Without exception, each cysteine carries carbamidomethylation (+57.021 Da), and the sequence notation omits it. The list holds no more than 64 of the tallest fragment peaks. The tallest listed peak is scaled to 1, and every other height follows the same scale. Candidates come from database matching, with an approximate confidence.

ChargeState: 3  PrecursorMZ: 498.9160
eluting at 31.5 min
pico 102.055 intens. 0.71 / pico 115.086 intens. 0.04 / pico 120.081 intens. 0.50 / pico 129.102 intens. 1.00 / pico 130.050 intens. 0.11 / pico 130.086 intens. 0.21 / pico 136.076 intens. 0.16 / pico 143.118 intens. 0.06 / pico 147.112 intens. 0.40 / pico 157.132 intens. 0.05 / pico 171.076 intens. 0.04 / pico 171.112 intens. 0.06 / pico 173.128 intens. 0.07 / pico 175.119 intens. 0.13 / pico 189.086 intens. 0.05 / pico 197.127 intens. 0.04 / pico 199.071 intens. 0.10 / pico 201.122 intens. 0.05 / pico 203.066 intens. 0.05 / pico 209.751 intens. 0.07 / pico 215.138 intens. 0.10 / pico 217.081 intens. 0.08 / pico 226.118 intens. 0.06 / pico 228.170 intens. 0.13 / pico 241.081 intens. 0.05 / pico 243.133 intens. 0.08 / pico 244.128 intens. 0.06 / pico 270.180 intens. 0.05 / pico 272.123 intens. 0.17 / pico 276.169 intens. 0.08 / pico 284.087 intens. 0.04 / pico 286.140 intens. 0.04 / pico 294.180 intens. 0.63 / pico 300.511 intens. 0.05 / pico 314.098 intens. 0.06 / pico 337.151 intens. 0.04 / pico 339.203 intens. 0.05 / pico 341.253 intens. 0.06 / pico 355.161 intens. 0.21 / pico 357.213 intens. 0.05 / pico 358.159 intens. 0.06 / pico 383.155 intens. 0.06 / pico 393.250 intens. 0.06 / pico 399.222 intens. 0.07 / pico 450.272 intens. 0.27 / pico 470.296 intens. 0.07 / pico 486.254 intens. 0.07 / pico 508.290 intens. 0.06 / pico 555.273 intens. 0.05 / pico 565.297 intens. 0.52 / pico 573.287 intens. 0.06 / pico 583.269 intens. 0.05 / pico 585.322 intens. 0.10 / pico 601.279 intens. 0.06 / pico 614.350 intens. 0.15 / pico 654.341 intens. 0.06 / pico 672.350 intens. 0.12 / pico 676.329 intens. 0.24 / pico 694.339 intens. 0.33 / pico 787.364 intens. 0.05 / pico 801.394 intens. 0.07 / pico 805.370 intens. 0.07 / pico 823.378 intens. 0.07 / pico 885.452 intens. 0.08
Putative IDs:
* VKIEDSEEN[Deamidated]GVFK [0.99]
Modifications: deamidation on N9; Monoisotopic mass: 1493.7250 Da; Precursor mass error: +0.8 ppm; Bond coverage: 11 of 12; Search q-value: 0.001; From protein: Integrin-binding sialoprotein (IBSP, P21815); Protein positions: 26-38; Neutral mass: 1493.726 Da
Fragment annotation: 129.102 [y1-H2O], 102.055 [E immonium], 294.180 [y2], 565.297 [y5], 120.081 [F immonium], 147.112 [y1], 694.339 [y6], 450.272 [y4], 676.329 [y6-H2O], 130.086 [y1-NH3], 272.123 [int(N[Deamidated]GV)], 228.170 [b2], 672.350 [b6], 215.138 [int(IE-CO)], 199.071 [int(SE-H2O)], 585.322 [b5], 243.133 [int(IE)], 217.081 [int(SE)], 276.169 [y2-H2O], 486.254 [int(KIED)], 805.370 [y7-H2O], 801.394 [b7], 823.378 [y7], 470.296 [b4], 393.250 [y3], 601.279 [b11²⁺], 654.341 [b6-H2O], 358.159 [int(IED)], 341.253 [b3], 189.086 [int(SE-CO)], 203.066 [int(DS)], 197.127 [y3²⁺]

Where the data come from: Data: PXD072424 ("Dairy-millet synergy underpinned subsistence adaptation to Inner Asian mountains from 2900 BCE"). Sample origin: Homo sapiens. Experimental condition: material: dental calculus; extract: EDTA demineralization, FASP tryptic digest. Digestion protease: trypsin. Acquisition was done on Q Exactive HF.